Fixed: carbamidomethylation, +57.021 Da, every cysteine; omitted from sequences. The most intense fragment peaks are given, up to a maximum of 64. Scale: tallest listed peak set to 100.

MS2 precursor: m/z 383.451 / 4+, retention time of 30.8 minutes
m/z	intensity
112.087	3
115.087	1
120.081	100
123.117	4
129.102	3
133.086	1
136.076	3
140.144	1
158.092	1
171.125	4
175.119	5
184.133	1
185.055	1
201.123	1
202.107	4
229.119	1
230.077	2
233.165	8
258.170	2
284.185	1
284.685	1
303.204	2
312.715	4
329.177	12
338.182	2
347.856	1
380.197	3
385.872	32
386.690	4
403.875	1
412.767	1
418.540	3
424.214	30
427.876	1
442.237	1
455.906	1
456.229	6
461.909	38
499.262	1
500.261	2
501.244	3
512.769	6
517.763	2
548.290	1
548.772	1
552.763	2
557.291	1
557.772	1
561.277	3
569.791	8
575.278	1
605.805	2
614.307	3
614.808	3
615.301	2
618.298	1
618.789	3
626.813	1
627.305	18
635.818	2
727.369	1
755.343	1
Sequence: FIDNLRDRYYR
Conf.: confident
Alternative assignments: n/a
Calculated mass: 1529.7739 Da | From protein: Collagen alpha-1(VI) chain (COL6A1, P12109) | Taxon: Homo sapiens
Peaks accounted for:
y1	175.119
y2	338.182
y3	501.244
y4^2	329.177
y5^2	386.690
y7^3	347.856
y8^3	385.872
y9^2	635.818
y9^3	424.214
y10^3	461.909
y1-17	158.092
y5-17	755.343
y6-17^2	456.229
y7-17^2	512.769
y8-17^2	569.791
y9-18^2	626.813
y9-17^2	627.305
a2	233.165
int(ID-28)	201.123
int(ID)	229.119
int(DN)	230.077
int(DNLR)	499.262
imm R-17	112.087
imm F	120.081
imm Y	136.076

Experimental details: organism=Homo sapiens. The study tests a serum- and albumin-free culture approach for adipose-derived stem cells (ASCs) and uses it to assess how hypoxia changes the ASC proteome. ASCs from three donors were preconditioned for 24 h at 20 % or 1 % oxygen. Conditioned medium was split into a secretome (>30 kDa) and a peptidome (3–30 kDa) fraction, cell lysates gave the proteome, and each was measured in four biological replicates by label-free LC-MS/MS. Conditioned medium fractionated with 30 kDa and 3 kDa spin filters; cell lysate short SDS-PAGE and in-gel digestion; nanoUPLC C18 reversed phase coupled to a Q Exactive Plus, positive mode, top-12 HCD, label-free. The sample: strain: primary adipose-derived stem cells; medium: StemPro E8 serum- and albumin-free medium; time: 24 h preconditioning; method: nanoUPLC C18 reversed phase, Q Exactive Plus, positive mode, label-free. Proteolysis was carried out with trypsin. Dissociation method: HCD.